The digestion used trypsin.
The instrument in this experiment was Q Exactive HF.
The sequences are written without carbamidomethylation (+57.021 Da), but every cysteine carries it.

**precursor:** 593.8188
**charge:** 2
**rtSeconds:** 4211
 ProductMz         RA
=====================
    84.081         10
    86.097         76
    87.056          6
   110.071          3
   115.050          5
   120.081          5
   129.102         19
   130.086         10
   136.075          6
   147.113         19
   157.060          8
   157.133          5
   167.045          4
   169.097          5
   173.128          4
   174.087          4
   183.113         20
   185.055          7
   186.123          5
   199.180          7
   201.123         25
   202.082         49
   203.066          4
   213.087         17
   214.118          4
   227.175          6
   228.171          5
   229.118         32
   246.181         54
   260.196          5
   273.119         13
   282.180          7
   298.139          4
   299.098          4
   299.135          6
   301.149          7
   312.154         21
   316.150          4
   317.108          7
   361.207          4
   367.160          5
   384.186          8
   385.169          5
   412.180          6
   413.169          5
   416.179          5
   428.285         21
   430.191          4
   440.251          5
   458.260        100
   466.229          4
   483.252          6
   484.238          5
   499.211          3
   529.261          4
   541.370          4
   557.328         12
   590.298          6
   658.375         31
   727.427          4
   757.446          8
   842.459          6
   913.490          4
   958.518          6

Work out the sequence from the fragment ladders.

The precursor ion at m/z 593.8188 carries charge 2+, so its neutral mass is 1185.623 Da.

y series read C-terminus first; origin at water plus a proton (19.018):
y1 147.113: +128.095 = K
y2 246.181: +99.068 = V
y3 361.207: +115.026 = D
y4 458.260: +97.053 = P
y5 557.328: +99.068 = V
y6 658.375: +101.047 = T
y7 757.446: +99.071 = V
y9 958.518: +201.072 = a gap consistent with N + S
Gap between the last y ion and the whole peptide (MH+): 228.11 = a gap consistent with D + L/I, or E + V, or M + P

We read the b series from the N-terminus, starting from a proton (1.007):
b2 229.118: +228.111 = a gap consistent with D + L/I, or E + V, or M + P
b3 316.150: +87.032 = S
b4 430.191: +114.041 = N
b5 529.261: +99.070 = V

These steps get as far as <228.111>SNVTVPDVK, leaving the gaps open.

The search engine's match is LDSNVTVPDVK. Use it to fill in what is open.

The gap of 228.111 is LD, calculated 228.111.
Total: 1185.624 Da calculated, 1185.623 Da from the precursor.

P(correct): 99%
Ions assigned: 458.260 -> y4 | 86.097 -> L/I immonium | 246.181 -> y2 | 229.118 -> b2 | 658.375 -> y6 | 201.123 -> a2 | 312.154 -> internal VPD | 129.102 -> y1-H2O | 147.113 -> y1 | 213.087 -> internal PD | 557.328 -> y5 | 84.081 -> K-NH3 immonium | 130.086 -> y1-NH3 | 757.446 -> y7 | 317.108 -> internal DSN | 185.055 -> internal DS-H2O | 301.149 -> internal SNV | 87.056 -> N immonium | 958.518 -> y9 | 412.180 -> b4-H2O | 440.251 -> y4-H2O | 416.179 -> internal DSNV | 228.171 -> y2-H2O | 413.169 -> b4-NH3 | 186.123 -> internal NV-CO | 298.139 -> b3-H2O | 299.098 -> internal DSN-H2O | 214.118 -> internal NV | 316.150 -> b3 | 361.207 -> y3 | 430.191 -> b4 | 203.066 -> internal DS | 529.261 -> b5
Probably mixed in: SNAADGELPALK (2+, m/z 593.31): 202.082 -> b2 | 260.196 -> y2 | 273.119 -> b3 | 428.285 -> y4 | 541.370 -> y5 | 842.459 -> y8